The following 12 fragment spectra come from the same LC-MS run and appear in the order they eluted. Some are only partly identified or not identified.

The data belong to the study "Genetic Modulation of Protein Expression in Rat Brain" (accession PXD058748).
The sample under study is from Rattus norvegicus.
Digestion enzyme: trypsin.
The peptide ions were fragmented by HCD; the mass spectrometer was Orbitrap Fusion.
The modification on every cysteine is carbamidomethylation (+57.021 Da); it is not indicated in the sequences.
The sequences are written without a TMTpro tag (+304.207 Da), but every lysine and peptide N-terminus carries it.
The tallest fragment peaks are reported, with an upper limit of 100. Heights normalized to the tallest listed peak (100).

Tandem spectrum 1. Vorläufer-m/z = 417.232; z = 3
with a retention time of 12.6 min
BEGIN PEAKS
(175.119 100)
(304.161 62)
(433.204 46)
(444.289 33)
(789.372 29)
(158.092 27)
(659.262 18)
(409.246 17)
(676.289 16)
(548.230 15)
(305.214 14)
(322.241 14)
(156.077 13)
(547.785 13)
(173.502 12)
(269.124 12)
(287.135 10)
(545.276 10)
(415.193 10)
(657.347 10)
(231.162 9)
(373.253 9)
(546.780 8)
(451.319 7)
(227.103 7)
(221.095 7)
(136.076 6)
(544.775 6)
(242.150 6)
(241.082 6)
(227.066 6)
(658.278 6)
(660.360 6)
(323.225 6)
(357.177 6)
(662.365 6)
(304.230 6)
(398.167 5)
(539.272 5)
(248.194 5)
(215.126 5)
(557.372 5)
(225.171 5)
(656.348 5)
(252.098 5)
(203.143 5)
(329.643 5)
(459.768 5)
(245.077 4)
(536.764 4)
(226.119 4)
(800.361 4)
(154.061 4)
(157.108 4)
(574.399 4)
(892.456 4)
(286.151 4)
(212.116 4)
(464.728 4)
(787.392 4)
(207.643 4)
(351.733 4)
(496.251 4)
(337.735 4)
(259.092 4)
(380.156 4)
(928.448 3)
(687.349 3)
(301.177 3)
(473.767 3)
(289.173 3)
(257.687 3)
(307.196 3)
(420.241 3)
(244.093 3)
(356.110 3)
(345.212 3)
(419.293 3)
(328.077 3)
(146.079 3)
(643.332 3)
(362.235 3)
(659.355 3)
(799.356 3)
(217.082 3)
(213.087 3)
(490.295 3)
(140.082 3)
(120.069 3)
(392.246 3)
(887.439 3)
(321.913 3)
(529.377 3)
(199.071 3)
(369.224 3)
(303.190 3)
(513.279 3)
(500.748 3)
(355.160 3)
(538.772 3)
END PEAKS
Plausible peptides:
#1 RLQDEER	0.95
Modified residues: only the fixed ones; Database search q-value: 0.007
Peak annotations: y1-H2O 157.108; y1-NH3 158.092; y1 175.119; internal DE-CO 217.082; internal DE-H2O 227.066; b1²⁺ 231.162; internal EE-H2O 241.082; internal LQ 242.150; internal QD 244.093; internal DE 245.077; internal EE 259.092; y2-H2O 286.151; y2-NH3 287.135; y2 304.161; intact tag 305.214; y5-H2O²⁺ 329.643; b3²⁺ 351.733; internal LQD 357.177; b4²⁺ 409.246; y3-H2O 415.193; y3 433.204; b5²⁺ 473.767; y4 548.230; b2-NH3 557.372; b2 574.399; y5-H2O 658.278; y5-NH3 659.262; y5 676.289; y6 789.372

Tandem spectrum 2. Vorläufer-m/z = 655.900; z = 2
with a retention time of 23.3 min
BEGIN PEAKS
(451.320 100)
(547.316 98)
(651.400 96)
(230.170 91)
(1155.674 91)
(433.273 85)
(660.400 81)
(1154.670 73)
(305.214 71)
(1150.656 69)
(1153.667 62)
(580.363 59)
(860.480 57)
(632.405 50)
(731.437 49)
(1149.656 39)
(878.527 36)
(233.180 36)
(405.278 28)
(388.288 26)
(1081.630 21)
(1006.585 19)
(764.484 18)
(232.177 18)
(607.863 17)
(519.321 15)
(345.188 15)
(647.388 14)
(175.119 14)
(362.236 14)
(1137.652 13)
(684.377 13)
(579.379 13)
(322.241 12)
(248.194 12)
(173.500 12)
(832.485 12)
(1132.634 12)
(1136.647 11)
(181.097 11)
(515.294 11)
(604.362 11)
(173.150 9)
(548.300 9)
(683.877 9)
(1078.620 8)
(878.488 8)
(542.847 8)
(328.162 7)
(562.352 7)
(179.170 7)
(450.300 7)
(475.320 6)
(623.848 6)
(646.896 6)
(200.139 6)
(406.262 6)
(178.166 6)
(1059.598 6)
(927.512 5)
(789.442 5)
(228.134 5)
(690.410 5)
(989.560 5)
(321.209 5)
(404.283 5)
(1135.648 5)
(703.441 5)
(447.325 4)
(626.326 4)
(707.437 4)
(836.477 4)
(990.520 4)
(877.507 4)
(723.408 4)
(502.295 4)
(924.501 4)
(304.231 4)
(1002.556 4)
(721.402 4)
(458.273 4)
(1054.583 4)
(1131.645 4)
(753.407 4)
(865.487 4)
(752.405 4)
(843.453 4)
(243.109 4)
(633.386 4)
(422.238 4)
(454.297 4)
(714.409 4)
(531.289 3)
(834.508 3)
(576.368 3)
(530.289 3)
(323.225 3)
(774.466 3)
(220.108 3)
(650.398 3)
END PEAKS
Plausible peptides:
#1 GANIEAK	0.75
Peak annotations: intact tag 305.214; b1 362.236; a2 405.278; b2 433.273; y1 451.320; a3 519.321; b3-NH3 530.289; b3 547.316; a4 632.405; y3-H2O 633.386; precursor-H2O²⁺ 646.896; precursor-NH3²⁺ 647.388; y3 651.400; b4 660.400; y4 764.484; b5 789.442; a6 832.485; b6-NH3 843.453; b6 860.480; y5 878.527

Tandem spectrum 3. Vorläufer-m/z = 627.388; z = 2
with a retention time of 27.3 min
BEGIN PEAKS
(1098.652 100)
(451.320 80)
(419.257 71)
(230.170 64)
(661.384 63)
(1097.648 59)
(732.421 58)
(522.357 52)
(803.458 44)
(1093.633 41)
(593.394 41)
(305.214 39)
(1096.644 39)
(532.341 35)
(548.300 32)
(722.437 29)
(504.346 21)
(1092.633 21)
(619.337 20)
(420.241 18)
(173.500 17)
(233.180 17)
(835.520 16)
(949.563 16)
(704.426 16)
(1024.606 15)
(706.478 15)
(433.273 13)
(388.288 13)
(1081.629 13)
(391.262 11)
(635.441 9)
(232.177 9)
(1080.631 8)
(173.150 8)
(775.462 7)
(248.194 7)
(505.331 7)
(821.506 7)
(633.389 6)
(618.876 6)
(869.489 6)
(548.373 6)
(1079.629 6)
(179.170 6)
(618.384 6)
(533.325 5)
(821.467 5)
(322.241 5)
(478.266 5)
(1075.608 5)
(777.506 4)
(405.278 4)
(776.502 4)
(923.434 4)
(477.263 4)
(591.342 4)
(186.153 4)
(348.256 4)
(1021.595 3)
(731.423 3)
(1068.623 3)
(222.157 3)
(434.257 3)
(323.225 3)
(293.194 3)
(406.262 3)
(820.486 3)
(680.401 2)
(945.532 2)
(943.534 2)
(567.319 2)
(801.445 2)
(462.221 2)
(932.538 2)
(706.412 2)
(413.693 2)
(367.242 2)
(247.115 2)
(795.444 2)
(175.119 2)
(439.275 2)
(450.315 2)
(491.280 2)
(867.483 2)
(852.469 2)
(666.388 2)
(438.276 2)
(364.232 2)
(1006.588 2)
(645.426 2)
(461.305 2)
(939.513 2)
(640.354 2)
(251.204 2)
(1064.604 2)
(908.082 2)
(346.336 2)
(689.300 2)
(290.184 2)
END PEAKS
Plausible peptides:
#1 GAVEAAK	0.65
Peak annotations: intact tag 305.214; a2 405.278; b2 433.273; y1 451.320; a3 504.346; y2-NH3 505.331; y2 522.357; b3 532.341; y3 593.394; precursor-H2O²⁺ 618.384; precursor-NH3²⁺ 618.876; a4 633.389; b4 661.384; y4-H2O 704.426; y4 722.437; b5 732.421; a6 775.462; b6 803.458; y5 821.506

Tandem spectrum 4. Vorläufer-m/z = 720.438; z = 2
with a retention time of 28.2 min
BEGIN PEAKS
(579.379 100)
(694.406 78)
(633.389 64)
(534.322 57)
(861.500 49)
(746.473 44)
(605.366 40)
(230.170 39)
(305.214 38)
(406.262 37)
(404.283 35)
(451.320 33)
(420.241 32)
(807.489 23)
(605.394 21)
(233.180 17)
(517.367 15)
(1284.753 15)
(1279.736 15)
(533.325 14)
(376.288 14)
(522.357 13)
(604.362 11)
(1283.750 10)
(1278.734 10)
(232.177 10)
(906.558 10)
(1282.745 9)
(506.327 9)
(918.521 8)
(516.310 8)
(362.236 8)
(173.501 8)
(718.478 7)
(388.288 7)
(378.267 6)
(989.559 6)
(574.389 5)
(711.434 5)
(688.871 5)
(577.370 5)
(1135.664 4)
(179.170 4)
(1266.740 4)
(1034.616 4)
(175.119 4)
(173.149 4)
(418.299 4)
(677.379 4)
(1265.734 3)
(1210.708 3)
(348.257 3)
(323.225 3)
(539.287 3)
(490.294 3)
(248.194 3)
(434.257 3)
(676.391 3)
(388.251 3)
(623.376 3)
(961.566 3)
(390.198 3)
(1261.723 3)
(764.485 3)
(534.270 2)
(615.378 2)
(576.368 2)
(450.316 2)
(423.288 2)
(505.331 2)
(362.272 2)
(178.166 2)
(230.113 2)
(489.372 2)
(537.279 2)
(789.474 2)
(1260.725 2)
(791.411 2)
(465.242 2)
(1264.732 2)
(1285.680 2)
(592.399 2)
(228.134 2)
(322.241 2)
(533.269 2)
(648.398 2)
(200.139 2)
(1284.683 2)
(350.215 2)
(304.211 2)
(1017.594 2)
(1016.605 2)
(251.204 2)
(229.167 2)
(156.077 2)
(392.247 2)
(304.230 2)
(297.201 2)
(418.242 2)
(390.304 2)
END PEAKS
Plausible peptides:
#1 TQVGVEAK	0.80
Peak annotations: intact tag 305.214; a1 378.267; b1 406.262; y1 451.320; y2-NH3 505.331; a2 506.327; b2-H2O 516.310; y2 522.357; b2 534.322; a3 605.394; b3-H2O 615.378; b3 633.389; precursor-H2O²⁺ 711.434; b5 789.474; y5 807.489; y6 906.558; b6 918.521; a7 961.566; b7 989.559; y7-H2O 1016.605; y7-NH3 1017.594; y7 1034.616

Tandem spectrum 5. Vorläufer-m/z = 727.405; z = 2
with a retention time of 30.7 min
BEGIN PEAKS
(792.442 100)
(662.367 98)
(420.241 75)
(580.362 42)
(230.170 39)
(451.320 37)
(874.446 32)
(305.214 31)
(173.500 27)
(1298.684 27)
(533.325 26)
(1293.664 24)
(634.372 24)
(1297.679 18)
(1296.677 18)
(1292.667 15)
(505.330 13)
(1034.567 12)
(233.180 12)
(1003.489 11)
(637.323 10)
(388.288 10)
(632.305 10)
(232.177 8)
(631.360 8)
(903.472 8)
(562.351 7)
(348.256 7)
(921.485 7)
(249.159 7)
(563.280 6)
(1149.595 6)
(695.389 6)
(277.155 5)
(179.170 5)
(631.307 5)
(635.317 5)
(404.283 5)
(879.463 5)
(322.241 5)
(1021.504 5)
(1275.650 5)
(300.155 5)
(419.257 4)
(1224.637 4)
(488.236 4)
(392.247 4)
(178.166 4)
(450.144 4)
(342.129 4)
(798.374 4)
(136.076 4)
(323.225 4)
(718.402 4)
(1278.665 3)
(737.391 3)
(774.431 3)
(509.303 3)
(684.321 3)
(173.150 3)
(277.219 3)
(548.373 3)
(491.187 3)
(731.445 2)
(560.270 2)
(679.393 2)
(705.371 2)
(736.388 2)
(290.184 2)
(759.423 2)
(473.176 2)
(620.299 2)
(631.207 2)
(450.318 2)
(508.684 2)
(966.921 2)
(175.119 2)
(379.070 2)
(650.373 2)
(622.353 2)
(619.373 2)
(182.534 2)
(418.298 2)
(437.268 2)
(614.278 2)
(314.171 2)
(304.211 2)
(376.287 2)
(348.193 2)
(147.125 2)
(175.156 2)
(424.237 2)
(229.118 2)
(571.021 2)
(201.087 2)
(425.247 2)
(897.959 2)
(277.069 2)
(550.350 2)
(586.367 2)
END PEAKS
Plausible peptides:
#1 DLEPDEK	0.99
Modified residues: only the fixed ones; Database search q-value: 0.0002
Peak annotations: intact tag 305.214; internal EPD 342.129; a1 392.247; b1 420.241; y1 451.320; a2 505.330; b2 533.325; y2-H2O 562.351; y2 580.362; a3 634.372; b3 662.367; y3 695.389; precursor-H2O²⁺ 718.402; b4 759.423; y4-H2O 774.431; y4 792.442; b5 874.446; y5-H2O 903.472; y5 921.485; b6 1003.489; y6 1034.567

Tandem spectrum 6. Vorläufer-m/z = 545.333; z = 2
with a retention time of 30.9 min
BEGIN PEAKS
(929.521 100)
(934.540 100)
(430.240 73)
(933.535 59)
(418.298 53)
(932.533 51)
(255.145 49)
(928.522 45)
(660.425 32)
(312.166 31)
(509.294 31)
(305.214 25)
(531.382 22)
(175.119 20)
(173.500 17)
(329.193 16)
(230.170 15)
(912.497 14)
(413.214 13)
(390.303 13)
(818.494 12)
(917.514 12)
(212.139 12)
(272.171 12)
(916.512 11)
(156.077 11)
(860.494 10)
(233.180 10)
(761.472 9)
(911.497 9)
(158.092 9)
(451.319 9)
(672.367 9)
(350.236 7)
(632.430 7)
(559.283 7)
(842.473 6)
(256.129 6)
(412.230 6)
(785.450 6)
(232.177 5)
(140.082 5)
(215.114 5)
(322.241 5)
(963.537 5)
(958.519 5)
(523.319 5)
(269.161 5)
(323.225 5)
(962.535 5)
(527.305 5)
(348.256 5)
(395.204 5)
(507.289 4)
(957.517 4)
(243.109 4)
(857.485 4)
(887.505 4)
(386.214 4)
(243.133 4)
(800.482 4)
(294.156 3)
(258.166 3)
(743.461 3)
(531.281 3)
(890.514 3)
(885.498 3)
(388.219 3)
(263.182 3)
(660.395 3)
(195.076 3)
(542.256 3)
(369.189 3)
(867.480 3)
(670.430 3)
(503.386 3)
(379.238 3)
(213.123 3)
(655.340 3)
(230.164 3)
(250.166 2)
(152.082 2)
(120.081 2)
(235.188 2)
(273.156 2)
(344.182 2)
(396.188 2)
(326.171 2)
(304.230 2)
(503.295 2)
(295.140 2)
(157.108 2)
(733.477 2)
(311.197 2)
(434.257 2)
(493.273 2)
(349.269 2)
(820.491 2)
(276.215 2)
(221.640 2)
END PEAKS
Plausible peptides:
#1 LLETPGR	0.45
#2 LLETGPR	0.20
Two adjacent residues could be the other way round.
Peak annotations (top candidate): y1-H2O 157.108; y1-NH3 158.092; y1 175.119; y2-NH3 215.114; internal TPG 256.129; intact tag 305.214; y3-NH3 312.166; internal LET-H2O 326.171; y3 329.193; internal LET 344.182; a1 390.303; y4-H2O 412.230; y4-NH3 413.214; b1 418.298; y4 430.240; a2 503.386; b2 531.382; y5-NH3 542.256; y5 559.283; a3 632.430; y6-NH3 655.340; b3 660.425; y6 672.367; a4 733.477; b4-H2O 743.461; b4 761.472

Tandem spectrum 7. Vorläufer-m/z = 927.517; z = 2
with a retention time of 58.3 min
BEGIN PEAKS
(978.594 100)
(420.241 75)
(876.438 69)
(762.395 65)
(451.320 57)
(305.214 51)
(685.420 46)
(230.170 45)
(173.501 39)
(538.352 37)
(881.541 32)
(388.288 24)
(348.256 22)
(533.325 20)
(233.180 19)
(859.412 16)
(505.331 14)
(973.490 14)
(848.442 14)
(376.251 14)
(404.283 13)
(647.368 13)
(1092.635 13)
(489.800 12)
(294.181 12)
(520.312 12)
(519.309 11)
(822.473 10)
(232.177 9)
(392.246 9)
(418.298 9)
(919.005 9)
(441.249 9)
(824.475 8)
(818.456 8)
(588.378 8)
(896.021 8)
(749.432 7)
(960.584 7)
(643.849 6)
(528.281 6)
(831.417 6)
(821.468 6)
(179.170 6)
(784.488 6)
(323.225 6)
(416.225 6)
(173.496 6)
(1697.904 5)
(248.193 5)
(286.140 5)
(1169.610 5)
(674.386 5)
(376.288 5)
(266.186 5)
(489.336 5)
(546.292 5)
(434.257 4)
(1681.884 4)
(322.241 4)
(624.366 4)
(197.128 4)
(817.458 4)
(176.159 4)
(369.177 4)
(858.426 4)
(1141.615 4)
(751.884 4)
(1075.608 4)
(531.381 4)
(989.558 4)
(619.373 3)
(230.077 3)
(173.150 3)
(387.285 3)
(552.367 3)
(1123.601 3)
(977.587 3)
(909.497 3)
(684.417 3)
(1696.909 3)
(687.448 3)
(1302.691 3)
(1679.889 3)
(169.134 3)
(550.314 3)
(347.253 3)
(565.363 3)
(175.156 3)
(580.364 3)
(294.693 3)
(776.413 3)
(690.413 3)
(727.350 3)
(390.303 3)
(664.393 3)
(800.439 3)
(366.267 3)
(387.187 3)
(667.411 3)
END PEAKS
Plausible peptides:
#1 DINDNPPVFSK	0.99
Modified residues: only the fixed ones; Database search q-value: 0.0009; Protein: RCG49295, isoform CRA_y (rCG_49295, A6J3A8)
Peak annotations: internal PV-CO 169.134; internal PV 197.128; internal ND 230.077; internal PPV 294.181; intact tag 305.214; a1 392.246; b1 420.241; internal PPVF 441.249; y1 451.320; y6²⁺ 489.800; a2 505.331; internal PPVFS 528.281; b2 533.325; y2 538.352; a3 619.373; b3 647.368; y3-H2O 667.411; y3 685.420; b4 762.395; y4 784.488; a5 848.442; b5-H2O 858.426; b5-NH3 859.412; b5 876.438; y5 881.541; precursor-NH3²⁺ 919.005; y6-H2O 960.584; b6 973.490; y6 978.594; y7-NH3 1075.608; y7 1092.635; a8 1141.615; b8 1169.610

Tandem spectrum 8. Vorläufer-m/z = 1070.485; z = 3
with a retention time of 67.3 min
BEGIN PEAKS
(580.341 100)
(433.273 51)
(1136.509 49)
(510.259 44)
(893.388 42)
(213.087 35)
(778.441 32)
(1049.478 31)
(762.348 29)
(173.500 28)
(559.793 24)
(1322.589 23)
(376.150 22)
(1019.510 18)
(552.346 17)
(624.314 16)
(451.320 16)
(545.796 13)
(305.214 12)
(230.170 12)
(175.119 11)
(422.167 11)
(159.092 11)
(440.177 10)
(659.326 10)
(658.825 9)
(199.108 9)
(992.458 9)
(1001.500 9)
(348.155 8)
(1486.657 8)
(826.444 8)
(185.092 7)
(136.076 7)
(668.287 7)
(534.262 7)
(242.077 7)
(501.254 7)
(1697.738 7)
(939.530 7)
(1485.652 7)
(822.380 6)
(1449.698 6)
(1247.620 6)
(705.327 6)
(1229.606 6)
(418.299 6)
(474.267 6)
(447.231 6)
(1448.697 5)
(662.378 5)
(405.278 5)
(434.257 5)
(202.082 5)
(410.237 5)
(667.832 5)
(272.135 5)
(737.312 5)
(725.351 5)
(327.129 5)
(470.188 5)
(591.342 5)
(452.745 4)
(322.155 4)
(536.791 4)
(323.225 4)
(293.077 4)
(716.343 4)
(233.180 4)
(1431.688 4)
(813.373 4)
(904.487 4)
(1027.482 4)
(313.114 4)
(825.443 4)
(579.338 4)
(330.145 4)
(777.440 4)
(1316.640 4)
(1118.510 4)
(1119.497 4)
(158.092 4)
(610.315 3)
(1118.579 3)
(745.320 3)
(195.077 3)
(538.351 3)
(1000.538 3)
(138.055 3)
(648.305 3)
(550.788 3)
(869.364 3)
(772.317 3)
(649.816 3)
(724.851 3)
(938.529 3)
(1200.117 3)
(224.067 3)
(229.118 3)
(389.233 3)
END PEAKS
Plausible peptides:
#1 QFPM[+15.9949]SGDVESNPDYWSGVMGGNSGTNR	0.90
Modified residues: oxidation on M4; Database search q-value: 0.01
Peak annotations: imm(Y) 136.076; y1-NH3 158.092; imm(W) 159.092; y1 175.119; internal PD-CO 185.092; internal SN 202.082; internal PD 213.087; internal VE 229.118; y2-NH3 272.135; intact tag 305.214; internal NPD 327.129; internal PDY 376.150; a1 405.278; b1 433.273; y4 447.231; y5 534.262; a2 552.346; b2 580.341; y6 648.305; y7 705.327; y8-NH3 745.320; y8 762.348; y9 893.388; b6-CH4SO 904.487; y10 992.458; b7-CH4SO 1019.510; y11 1049.478; y12-H2O 1118.510; b8-CH4SO 1118.579; y12 1136.509; b9-CH4SO 1247.620; y13 1322.589; b11-CH4SO 1448.697; b11-CH4SO 13C 1449.698; y14 1485.652; y14 13C 1486.657; y16 1697.738

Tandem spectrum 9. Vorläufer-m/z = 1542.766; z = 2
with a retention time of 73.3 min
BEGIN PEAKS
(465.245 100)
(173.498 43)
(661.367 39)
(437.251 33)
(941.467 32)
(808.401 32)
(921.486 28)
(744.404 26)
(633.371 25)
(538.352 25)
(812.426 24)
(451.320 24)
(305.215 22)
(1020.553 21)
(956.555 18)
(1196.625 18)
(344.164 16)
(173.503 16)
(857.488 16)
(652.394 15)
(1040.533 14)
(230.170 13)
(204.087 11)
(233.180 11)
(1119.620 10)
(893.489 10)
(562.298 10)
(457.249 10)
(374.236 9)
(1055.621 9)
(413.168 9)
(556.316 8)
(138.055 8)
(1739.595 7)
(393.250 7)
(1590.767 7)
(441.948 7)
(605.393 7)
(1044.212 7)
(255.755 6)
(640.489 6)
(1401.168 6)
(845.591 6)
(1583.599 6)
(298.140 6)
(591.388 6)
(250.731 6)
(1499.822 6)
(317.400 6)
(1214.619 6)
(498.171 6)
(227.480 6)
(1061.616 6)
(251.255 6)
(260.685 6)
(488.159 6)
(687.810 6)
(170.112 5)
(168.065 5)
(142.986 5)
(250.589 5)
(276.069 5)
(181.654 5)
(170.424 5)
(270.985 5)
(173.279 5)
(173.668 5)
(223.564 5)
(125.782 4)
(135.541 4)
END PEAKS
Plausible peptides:
#1 CPVM[+15.9949]LVVGDNAPAEDGVVECNSK	0.99
Modified residues: oxidation on M4; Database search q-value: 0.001; Protein: Protein NDRG4 (Ndrg4, Q9Z2L9)
Peak annotations: internal PAE 298.140; intact tag 305.215; internal PVM[+15.9949] 344.164; internal PAED 413.168; a1 437.251; y1 451.320; internal PVM[+15.9949]L 457.249; b1 465.245; y2 538.352; internal PVM[+15.9949]LV 556.316; b2 562.298; a3 633.371; y3 652.394; b3 661.367; b4-CH4SO 744.404; b4 808.401; y4 812.426; b5-CH4SO 857.488; a5 893.489; b5 921.486; y5 941.467; b6-CH4SO 956.555; b6 1020.553; y6 1040.533; b7-CH4SO 1055.621; b7 1119.620; y8 1196.625; y12-H2O 1590.767

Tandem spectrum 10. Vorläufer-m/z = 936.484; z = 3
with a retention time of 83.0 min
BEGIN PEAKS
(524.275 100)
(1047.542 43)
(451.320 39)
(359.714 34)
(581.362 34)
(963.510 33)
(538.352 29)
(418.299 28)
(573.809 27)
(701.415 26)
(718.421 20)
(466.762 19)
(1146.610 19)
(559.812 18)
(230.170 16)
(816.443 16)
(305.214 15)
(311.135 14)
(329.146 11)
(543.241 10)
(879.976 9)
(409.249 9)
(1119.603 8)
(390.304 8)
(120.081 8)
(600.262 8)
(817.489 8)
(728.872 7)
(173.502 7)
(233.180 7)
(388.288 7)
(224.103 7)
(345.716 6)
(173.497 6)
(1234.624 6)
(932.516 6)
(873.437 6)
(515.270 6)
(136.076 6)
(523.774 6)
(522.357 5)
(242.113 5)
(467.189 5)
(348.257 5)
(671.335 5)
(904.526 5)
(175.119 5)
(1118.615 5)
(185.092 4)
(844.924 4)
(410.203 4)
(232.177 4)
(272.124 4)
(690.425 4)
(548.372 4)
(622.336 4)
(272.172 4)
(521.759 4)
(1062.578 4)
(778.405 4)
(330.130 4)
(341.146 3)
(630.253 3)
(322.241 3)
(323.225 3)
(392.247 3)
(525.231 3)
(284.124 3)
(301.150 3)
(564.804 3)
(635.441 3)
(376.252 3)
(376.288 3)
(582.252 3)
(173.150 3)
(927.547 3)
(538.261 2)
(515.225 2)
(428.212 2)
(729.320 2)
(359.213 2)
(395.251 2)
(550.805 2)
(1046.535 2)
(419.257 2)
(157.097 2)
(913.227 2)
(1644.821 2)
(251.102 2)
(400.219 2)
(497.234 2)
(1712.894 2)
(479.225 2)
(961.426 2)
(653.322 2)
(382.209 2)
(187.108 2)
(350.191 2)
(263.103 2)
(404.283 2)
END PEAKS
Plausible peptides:
#1 IYHVDDVPSGSVDGVFDYSK	0.99
Modified residues: only the fixed ones; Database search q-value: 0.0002; Protein: WD repeat-containing protein 35 (Wdr35, A6N6J5)
Peak annotations: imm(F) 120.081; imm(Y) 136.076; internal GV 157.097; internal PS 185.092; internal SV 187.108; internal PSG-H2O 224.103; internal PSG 242.113; internal YS 251.102; internal FD 263.103; internal VDG 272.124; intact tag 305.214; internal PSGS 329.146; internal VDD 330.130; b3²⁺ 359.714; a1 390.304; b4²⁺ 409.249; b1 418.299; internal PSGSV 428.212; y1 451.320; b5²⁺ 466.762; internal HVDD 467.189; internal YHVD 515.225; b6-H2O²⁺ 515.270; b6²⁺ 524.275; internal VFDY 525.231; y2 538.352; internal PSGSVD 543.241; b7-H2O²⁺ 564.804; b7²⁺ 573.809; b2 581.362; b8²⁺ 622.336; a3 690.425; y3 701.415; b3 718.421; b11-H2O²⁺ 728.872; b12-H2O²⁺ 778.405; y4 816.443; b4 817.489; b13²⁺ 844.924; b14²⁺ 873.437; a5 904.526; b5 932.516; y5 963.510; b6 1047.542; y6 1062.578; a7 1118.615; y7 1119.603; b7 1146.610; y8 1234.624; y13-NH3 1644.821

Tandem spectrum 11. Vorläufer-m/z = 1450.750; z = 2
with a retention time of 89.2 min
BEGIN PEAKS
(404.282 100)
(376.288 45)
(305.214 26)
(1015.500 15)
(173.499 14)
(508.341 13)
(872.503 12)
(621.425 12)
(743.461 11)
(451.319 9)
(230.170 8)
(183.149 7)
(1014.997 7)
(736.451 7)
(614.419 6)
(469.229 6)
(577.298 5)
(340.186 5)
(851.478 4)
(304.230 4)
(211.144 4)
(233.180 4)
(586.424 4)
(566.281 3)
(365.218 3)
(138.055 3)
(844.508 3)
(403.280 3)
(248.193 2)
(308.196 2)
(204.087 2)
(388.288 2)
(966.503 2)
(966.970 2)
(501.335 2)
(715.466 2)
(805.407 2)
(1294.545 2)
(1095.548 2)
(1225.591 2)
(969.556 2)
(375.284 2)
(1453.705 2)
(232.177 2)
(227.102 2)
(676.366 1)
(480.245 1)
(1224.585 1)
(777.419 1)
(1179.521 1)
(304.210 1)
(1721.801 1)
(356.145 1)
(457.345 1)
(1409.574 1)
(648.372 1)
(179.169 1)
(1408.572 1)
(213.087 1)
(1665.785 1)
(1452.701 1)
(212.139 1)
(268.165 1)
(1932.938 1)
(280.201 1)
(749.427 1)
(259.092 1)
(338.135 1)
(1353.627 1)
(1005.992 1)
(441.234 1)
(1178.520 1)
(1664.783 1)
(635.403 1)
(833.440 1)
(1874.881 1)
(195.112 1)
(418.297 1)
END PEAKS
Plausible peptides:
#1 VPLEEPPLGPDVEEEDDDLGK	0.99
Modified residues: only the fixed ones; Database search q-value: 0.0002; Protein: Anion exchange protein 3 (Slc4a3, P23348)
Peak annotations: internal PL-CO 183.149; internal PP 195.112; internal PL 211.144; internal PD 213.087; internal EP 227.102; internal EE 259.092; internal PLG 268.165; intact tag 305.214; internal PPL 308.196; internal EEP-H2O 338.135; internal PLE 340.186; internal EEP 356.145; internal PPLG 365.218; a1 376.288; b1 404.282; y1 451.319; internal PLEE 469.229; internal PLGPD 480.245; b2 501.335; y2 508.341; internal PLEEP 566.281; internal PPLGPD 577.298; a3 586.424; b3 614.419; y3 621.425; a4 715.466; y4 736.451; b4 743.461; a5 844.508; y5 851.478; b5 872.503; y6 966.503; b6 969.556; y16-H2O²⁺ 1005.992; y16²⁺ 1014.997; y16²⁺ 13C 1015.500; y7 1095.548; y8 1224.585; y8 13C 1225.591; y9 1353.627; y10 1452.701; y10 13C 1453.705; y12 1664.783; y12 13C 1665.785; y13 1721.801

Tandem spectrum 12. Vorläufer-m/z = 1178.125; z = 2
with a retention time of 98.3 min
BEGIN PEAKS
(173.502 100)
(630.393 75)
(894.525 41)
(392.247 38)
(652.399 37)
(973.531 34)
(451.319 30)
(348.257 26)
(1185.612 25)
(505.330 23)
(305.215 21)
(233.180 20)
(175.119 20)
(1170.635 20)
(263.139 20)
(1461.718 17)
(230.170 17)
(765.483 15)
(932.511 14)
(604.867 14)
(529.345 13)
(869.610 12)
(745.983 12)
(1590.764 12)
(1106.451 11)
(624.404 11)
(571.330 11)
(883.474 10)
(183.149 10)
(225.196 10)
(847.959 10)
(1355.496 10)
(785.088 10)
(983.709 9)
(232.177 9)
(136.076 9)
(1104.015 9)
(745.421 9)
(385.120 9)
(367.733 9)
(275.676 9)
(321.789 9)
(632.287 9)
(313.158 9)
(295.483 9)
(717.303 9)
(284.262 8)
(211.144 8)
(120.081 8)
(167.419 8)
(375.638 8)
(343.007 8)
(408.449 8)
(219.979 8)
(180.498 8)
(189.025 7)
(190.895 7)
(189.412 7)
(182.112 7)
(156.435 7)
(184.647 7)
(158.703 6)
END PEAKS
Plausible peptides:
#1 SLFLEFEPDVEDTLLQR	0.99
Modified residues: only the fixed ones; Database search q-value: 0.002
Peak annotations: imm(F) 120.081; y1 175.119; intact tag 305.215; b1 392.247; b2 505.330; y4 529.345; a3 624.404; y5 630.393; b3 652.399; y6 745.421; b4 765.483; b5 894.525; y8 973.531; b7 1170.635; y10 1185.612; y12 1461.718; y13 1590.764